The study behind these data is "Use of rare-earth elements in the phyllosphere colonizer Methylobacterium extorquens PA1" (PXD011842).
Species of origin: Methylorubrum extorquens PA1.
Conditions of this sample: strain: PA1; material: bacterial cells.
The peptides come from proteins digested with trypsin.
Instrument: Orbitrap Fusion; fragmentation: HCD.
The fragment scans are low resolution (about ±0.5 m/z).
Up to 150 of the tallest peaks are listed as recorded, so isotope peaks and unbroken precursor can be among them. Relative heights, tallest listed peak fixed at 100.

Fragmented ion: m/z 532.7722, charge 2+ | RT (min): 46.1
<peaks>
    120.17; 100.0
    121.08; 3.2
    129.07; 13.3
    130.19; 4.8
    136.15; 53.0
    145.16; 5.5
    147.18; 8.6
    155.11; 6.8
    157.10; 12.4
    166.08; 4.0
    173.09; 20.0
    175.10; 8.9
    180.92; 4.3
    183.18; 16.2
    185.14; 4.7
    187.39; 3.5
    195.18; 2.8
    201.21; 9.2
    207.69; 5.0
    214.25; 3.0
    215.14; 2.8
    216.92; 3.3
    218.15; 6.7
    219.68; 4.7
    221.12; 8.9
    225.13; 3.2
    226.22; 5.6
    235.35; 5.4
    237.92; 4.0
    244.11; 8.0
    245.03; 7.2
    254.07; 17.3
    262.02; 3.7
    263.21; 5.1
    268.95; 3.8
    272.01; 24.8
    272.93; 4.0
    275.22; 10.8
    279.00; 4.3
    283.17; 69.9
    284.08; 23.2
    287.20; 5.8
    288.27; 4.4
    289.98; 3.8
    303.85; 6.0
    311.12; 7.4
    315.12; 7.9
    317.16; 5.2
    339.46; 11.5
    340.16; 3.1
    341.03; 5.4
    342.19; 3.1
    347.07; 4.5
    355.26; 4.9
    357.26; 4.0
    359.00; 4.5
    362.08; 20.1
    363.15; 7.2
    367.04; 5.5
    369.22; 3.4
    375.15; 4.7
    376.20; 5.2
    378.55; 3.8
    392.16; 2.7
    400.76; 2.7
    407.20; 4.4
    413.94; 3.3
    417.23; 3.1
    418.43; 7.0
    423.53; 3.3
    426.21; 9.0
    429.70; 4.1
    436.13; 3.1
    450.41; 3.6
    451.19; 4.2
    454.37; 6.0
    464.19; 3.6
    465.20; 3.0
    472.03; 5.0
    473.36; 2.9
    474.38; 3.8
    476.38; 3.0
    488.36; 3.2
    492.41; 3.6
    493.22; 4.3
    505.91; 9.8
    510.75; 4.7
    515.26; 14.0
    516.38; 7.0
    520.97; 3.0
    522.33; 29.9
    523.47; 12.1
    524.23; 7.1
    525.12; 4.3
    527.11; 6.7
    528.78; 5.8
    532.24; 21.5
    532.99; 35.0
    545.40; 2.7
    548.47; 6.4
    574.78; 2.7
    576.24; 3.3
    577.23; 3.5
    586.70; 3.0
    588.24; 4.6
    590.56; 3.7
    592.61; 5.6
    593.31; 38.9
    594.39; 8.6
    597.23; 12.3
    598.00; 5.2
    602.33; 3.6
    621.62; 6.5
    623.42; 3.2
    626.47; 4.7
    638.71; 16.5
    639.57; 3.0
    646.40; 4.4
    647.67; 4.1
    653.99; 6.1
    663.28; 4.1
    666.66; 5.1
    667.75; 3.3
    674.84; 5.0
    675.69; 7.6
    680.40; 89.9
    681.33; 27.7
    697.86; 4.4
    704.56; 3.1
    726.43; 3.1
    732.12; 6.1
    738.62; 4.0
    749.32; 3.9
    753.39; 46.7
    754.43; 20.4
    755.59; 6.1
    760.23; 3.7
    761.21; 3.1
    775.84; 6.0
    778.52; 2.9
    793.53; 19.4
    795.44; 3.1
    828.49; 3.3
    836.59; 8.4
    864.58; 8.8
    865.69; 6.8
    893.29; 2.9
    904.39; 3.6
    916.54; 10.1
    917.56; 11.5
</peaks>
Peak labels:
y1: 175.10
y4: 522.33
y5: 593.31
y6: 680.40
y7: 793.53
y8: 864.58
b2: 201.21
y1-H2O: 157.10
y9-H2O: 917.56
b2-H2O: 183.18
a2: 173.09
imm(F): 120.17
y4 isotope: 523.47
y5 isotope: 594.39
y6 isotope: 681.33
Peptide matches: {"EAALSAFAER": 0.99}
Modifications: none
Theoretical neutral mass: 1063.5298 Da
Error: +0.0 ppm
Backbone bonds with an ion: 6 of 9
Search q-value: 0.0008
Protein match: Aminopeptidase N (pepN, A0AAX3WIH5)
Residues the ladder does not order: E1-A2, F7-E9